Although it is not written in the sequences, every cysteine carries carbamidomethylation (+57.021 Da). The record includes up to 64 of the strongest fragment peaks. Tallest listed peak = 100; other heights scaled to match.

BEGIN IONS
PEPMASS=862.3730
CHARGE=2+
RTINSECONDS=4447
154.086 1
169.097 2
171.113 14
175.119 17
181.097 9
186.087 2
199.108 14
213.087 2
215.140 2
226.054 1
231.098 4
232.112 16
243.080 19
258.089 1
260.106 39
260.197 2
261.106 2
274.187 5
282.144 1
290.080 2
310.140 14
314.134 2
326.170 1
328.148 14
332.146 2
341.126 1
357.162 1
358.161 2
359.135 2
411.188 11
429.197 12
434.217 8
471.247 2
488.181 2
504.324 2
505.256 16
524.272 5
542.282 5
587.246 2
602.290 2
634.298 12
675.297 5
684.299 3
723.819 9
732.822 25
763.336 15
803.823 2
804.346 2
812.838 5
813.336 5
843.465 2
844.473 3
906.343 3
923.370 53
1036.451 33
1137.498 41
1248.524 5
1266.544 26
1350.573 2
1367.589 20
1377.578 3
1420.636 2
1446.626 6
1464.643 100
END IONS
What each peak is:
175.12,y1 +R
274.19,y2 +V
434.22,y3 +C
505.26,y4 +A
634.30,y5 +E
763.34,y6 +E
923.37,y7 +C
1036.45,y8 +L
1137.50,y9 +T
1266.54,y10 +E
1367.59,y11 +T
684.30,y11^2
1464.64,y12 +P
732.82,y12^2
812.84,y13^2 +C
260.11,b2 +VC
357.16,b3 +P
587.25,b5 +TE
906.34,y7-NH3
1248.52,y10-H2O
1350.57,y11-NH3
675.30,y11-H2O^2
1446.63,y12-H2O
723.82,y12-H2O^2
232.11,a2
171.11,PT-CO internal
181.10,PT-H2O internal
199.11,PT internal
213.09,TE-H2O internal
215.14,TL internal
231.10,TE internal
258.09,CP internal
290.08,CE internal
310.14,PTE-H2O internal
314.13,TET-H2O internal
328.15,PTE internal
332.15,TET internal
341.13,CPT-H2O internal
359.14,CPT internal
429.20,PTET internal
488.18,CPTE internal
542.28,PTETL internal
813.34,y13^2 iso1
Suggested sequence: VCPTETLCEEACVR
Conf.: 0.99
Alternatives: none in contention
Modifications: only the fixed ones | Molecular formula: C68H114N20O26S3 | Monoisotopic mass: 1722.7375 Da | Mass error: -3.5 ppm | Explained intensity: 90% | Residues whose order the peaks leave open: none

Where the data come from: Species listed for the study: Alteromonas macleodii and Ruegeria pomeroyi DSS-3. The sample: strain: DSS-3; material: cells; medium: acetate. Digest: trypsin. Run on Orbitrap Fusion.